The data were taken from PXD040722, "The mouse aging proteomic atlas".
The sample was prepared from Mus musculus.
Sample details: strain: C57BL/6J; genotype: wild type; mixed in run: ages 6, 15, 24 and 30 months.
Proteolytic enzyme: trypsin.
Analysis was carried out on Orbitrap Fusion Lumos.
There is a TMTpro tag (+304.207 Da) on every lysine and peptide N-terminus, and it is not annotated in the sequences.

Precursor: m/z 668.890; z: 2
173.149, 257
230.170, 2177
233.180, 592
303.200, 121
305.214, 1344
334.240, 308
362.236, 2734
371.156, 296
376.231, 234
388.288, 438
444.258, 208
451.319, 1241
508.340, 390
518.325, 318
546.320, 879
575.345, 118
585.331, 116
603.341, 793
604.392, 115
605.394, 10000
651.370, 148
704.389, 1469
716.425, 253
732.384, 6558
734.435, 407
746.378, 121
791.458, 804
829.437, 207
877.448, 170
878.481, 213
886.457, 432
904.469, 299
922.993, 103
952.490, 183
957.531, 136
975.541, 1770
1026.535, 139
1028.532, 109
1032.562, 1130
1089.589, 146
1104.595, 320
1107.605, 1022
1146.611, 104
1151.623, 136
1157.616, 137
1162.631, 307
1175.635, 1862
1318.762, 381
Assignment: GPSGEPGK (confidence 0.99)
Modified residues: only the fixed ones
Monoisotopic mass: 1335.7644 Da
Explained intensity: 74%
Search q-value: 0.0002
Neutral mass: 1335.765 Da
Residues the ladder does not order: none
Labelled peaks:
605.39 → y3
732.38 → b5
362.24 → b1
975.54 → y7
704.39 → a5
305.21 → intact tag
451.32 → y1
546.32 → b3
791.46 → y5
603.34 → b4
886.46 → b7
734.44 → y4
508.34 → y2
518.33 → a3
334.24 → a1
371.16 → internal PSGE
716.43 → y4-H2O
878.48 → y6
829.44 → b6
957.53 → y7-H2O
575.35 → a4
585.33 → b4-H2O